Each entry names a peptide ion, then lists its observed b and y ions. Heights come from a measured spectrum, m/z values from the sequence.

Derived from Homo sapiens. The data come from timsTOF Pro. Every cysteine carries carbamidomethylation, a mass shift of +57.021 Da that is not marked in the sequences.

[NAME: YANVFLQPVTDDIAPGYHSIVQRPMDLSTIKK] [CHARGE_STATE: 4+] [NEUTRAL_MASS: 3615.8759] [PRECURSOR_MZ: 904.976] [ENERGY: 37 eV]
Mass & norm. int. & annotation \\
235.108 & 397 & b2 \\
275.208 & 326 & y2 \\
349.151 & 245 & b3 \\
448.219 & 593 & b4 \\
595.287 & 999 & b5 \\
689.456 & 268 & y6 \\
708.372 & 459 & b6 \\
808.464 & 361 & y14²⁺ \\
836.430 & 544 & b7 \\
958.525 & 250 & y16²⁺ \\
987.035 & 40 & y17²⁺ \\
1001.489 & 343 & b18²⁺ \\
1035.562 & 366 & y18²⁺ \\
1071.080 & 326 & y19²⁺ \\
1242.649 & 263 & y22²⁺ \\
1293.173 & 259 & y23²⁺ \\
1391.234 & 210 & y25²⁺ \\
1476.737 & 227 & b13 \\

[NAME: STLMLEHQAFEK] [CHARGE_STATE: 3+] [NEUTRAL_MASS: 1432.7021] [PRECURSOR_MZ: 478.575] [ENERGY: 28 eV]
Mass & norm. int. & annotation \\
380.193 & 640 & y6²⁺ \\
423.224 & 70 & y3 \\
433.212 & 328 & b4 \\
444.714 & 796 & y7²⁺ \\
494.261 & 562 & y4 \\
501.256 & 835 & y8²⁺ \\
566.776 & 999 & y9²⁺ \\
622.320 & 656 & y5 \\
623.318 & 843 & y10²⁺ \\
673.842 & 640 & y11²⁺ \\
759.378 & 375 & y6 \\
888.421 & 414 & y7 \\
1001.505 & 617 & y8 \\
1132.546 & 343 & y9 \\

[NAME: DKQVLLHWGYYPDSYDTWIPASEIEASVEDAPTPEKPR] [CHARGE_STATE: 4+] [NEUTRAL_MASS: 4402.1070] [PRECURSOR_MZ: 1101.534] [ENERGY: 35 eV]
Mass & norm. int. & annotation \\
584.340 & 682 & b5 \\
697.424 & 623 & b6 \\
727.410 & 524 & y6 \\
808.399 & 772 & b13²⁺ \\
819.920 & 999 & y15²⁺ \\
824.462 & 435 & y7 \\
834.483 & 712 & b7 \\
895.500 & 425 & y8 \\
990.960 & 623 & b16²⁺ \\
1012.003 & 218 & y19²⁺ \\
1139.569 & 920 & y10 \\
1191.066 & 356 & b19²⁺ \\